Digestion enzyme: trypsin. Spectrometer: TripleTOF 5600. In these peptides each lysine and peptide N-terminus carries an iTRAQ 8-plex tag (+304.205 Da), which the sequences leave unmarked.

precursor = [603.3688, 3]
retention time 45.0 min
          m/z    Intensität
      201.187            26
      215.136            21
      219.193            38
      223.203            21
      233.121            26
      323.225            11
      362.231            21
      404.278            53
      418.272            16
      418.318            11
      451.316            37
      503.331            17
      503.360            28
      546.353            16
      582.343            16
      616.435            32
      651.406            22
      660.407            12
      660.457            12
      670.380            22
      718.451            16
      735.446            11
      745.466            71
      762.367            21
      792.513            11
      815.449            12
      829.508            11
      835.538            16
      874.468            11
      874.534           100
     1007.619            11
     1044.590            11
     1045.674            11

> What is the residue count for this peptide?
11 residues long.

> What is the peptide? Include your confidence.
VVLEEVALEAK (99%)

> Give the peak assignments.
874.53 is b(5) | 745.47 is b(4) | 404.28 is b(1) | 451.32 is y(1) | 616.44 is b(3) | 503.36 is b(2) | 651.41 is y(3) | 835.54 is y(5) | 418.27 is y(5)^2 | 1044.59 is b(7)

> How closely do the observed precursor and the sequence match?
By calculation the m/z is 603.3712, which means an error of -3.9 ppm.